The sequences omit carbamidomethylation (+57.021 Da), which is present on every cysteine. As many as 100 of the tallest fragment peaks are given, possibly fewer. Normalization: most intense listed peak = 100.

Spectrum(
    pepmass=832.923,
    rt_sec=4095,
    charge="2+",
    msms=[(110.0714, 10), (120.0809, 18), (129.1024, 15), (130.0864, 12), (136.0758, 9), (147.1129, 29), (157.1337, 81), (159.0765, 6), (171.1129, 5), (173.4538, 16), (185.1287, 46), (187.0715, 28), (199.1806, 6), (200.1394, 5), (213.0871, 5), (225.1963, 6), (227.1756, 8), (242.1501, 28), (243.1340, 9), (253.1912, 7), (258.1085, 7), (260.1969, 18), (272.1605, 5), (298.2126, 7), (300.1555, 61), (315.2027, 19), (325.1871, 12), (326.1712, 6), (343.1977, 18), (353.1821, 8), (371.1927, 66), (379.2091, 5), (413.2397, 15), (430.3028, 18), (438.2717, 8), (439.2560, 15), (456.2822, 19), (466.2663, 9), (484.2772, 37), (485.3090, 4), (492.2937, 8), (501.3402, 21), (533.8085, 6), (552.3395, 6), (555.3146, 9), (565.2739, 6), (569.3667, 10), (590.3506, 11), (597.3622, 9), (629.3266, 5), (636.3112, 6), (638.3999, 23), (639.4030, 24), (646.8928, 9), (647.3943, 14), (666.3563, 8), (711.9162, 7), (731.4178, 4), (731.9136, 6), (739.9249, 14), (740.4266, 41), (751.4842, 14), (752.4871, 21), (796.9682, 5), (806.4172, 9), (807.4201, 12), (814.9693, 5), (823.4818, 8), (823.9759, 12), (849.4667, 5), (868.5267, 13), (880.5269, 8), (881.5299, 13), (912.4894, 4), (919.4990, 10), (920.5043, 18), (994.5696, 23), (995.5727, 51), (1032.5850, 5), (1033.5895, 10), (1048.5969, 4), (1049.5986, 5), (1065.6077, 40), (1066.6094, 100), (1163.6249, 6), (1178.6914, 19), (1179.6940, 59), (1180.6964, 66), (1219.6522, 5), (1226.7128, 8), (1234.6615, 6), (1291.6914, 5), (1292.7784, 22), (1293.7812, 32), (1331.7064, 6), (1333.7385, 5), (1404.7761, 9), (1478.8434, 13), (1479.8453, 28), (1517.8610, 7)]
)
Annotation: y1 at 147.1129; b2 at 187.0715; y3 at 315.2027; immonium F at 120.0809; y1-18 at 129.1024; y1-17 at 130.0864; immonium Y at 136.0758; y12^2+ at 666.3563; y11 at 1234.6615; a2 at 159.0765; y12 at 1331.7064; y2-18 at 200.1394; y5 at 485.3090
Proposed peptide: GEFPDYCVIVGIPAK
Conf.: highly likely, 90%
Modifications: only the fixed ones | Elemental formula: C77H117N17O22S | Monoisotopic mass: 1663.8280 Da | Share of listed intensity explained: 10% | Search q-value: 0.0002 | From protein: O-acetyltransferase (SMUL_2473, A0AA86DYW7) | Position in protein: 179-193 | Taxon: Sulfurospirillum multivorans | Residues the ladder does not order: G1-E2, D5-V10, G11-I12, P13-A14
Likely co-fragmented peptide: AIGELLANELHAGLIK (2+, m/z 831.48): b2 at 185.1287; b3 at 242.1501; y2 at 260.1969; b4 at 371.1927; y4 at 430.3028; b5 at 484.2772; y5 at 501.3402; b6 at 597.3622; y6 at 638.3999; y7 at 751.4842; y8 at 880.5269; y9 at 994.5696; y10 at 1065.6077; y11 at 1178.6914

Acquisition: Species listed for the study: Sulfurospirillum multivorans and Sulfurospirillum cavolei NBRC 109482. Recorded for this sample: material: cells; extract: crude extract, short SDS gel cleanup. The protein sample was treated with trypsin for digestion. Acquisition: HCD on Orbitrap Fusion.